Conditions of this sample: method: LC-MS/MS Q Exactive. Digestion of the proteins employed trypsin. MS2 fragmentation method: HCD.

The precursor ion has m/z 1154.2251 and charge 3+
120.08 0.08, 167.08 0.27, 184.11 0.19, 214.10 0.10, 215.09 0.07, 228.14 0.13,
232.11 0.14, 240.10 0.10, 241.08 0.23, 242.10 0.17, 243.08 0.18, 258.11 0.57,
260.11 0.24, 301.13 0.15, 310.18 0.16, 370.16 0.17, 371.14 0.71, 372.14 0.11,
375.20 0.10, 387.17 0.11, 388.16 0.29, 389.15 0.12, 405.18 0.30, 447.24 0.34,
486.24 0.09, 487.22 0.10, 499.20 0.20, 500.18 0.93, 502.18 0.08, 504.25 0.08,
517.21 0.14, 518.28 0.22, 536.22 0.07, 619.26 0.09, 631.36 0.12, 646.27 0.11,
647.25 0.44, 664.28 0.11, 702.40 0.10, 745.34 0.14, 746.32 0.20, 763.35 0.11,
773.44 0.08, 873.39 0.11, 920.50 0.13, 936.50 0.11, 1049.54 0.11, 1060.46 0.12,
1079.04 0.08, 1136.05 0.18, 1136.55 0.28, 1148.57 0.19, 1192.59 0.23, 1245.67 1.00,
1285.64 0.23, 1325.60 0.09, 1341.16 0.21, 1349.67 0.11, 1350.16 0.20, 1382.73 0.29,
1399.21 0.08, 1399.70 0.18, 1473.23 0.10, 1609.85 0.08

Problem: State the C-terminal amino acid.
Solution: K (lysine).

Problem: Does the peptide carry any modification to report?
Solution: No modification to report.

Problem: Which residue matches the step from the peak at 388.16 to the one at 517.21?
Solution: gap=129.05; residue=glutamate (E); residue mass=129.04

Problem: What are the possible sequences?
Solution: QMQEFVQWLNSEEAMNLHPVEFAALAHYK (prob. 0.99)

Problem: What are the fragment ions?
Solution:
| m/z | ion |
|---|---|
| 1245.67 | y11 |
| 500.18 | b4-NH3 |
| 371.14 | b3-NH3 |
| 258.11 | QE internal |
| 647.25 | b5-NH3 |
| 447.24 | y3 |
| 405.18 | QEF internal |
| 388.16 | b3 |
| 1382.73 | y12 |
| 1136.55 | y20²⁺ M+1 |
| 260.11 | b2 |
| 1192.59 | y21²⁺ |
| 1285.64 | y22²⁺ |
| 518.28 | y4 |
| 1341.16 | y23-NH3²⁺ |
| 746.32 | b6-NH3 |
| 1350.16 | y23²⁺ M+1 |
| 499.20 | b4-H2O |
| 1136.05 | y20²⁺ |
| 243.08 | b2-NH3 |
| 242.10 | b2-H2O |
| 370.16 | b3-H2O |
| 310.18 | y2 |
| 301.13 | HY internal |
| 517.21 | b4 |
| 745.34 | b6-H2O |
| 232.11 | a2 |
| 228.14 | VQ internal |
| 920.50 | y8 |
| 1060.46 | b8-NH3 |
| 389.15 | MQE internal |
| 631.36 | y5 |
| 387.17 | QEF-H2O internal |
| 646.27 | b5-H2O |
| 763.35 | b6 |
| 873.39 | b7-H2O |
| 1349.67 | y23²⁺ |
| 1049.54 | y9 |
| 664.28 | b5 |
| 240.10 | QE-H2O internal |
| 375.20 | FVQ internal |
| 702.40 | y6 |
| 120.08 | F immonium |
| 1399.21 | y24²⁺ |
| 504.25 | QEFV internal |
| 1079.04 | y19²⁺ |
| 1609.85 | y14 |
| 773.44 | y7 |
| 536.22 | MQEF internal |

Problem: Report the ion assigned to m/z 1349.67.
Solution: m/z: 1349.67 | Ion: y23²⁺ | Description: the last 23 residues (QWLNSEEAMNLHPVEFAALAHYK), charge 2+

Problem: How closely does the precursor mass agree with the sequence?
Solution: Taking 1154.2199 as the calculated m/z, the error equals +4.5 ppm.